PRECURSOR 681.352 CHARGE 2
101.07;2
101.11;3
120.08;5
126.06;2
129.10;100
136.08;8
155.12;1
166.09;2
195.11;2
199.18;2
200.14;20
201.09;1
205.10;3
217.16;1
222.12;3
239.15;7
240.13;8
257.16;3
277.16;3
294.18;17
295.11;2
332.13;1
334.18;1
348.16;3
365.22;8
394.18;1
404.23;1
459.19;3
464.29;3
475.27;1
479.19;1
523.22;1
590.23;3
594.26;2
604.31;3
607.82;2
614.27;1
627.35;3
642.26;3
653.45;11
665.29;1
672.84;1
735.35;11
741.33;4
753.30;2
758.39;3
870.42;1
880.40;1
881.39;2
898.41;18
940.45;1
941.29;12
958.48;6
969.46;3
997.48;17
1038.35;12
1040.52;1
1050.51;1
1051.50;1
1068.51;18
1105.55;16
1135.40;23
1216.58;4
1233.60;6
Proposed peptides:
- KQFAEMYVAKF [very high, 99%]
Modified residues: none | Formula: C65H96N14O16S | Share of listed intensity explained: 52% | Protein match: Elongation factor 2 (EEF2, P13639) | Protein positions: 226-236 | Precursor neutral mass: 1360.689 Da | Residues whose order the peaks leave open: none
Matched peaks:
imm Q: 101.07
a1: 101.11
imm F: 120.08
imm Y: 136.08
y1: 166.09
int(AK): 200.14
int(AE): 201.09
b2-H2O: 239.15
b2-NH3: 240.13
b2: 257.16
y2-NH3: 277.16
y2: 294.18
int(MY): 295.11
int(AEM): 332.13
int(YVA): 334.18
int(FAE): 348.16
y3: 365.22
int(MYV): 394.18
b3: 404.23
y4: 464.29
b4: 475.27
int(FAEM): 479.19
int(EMYV): 523.22
b5: 604.31
y5: 627.35
precursor-NH3^2: 672.84
b6: 735.35
y6: 758.39
a7: 870.42
b7-H2O: 880.40
b7-NH3: 881.39
b7: 898.41
y8: 958.48
b8: 997.48
b9-H2O: 1050.51
b9-NH3: 1051.50
b9: 1068.51
y9: 1105.55
y10-NH3: 1216.58
y10: 1233.60

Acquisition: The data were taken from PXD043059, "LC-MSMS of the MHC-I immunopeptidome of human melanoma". The specimen is from Homo sapiens. Sample details: extract: MHC class I immunoprecipitated peptides. No enzymatic digestion preceded the measurement of these peptides. The mass spectrometer was orbitrap.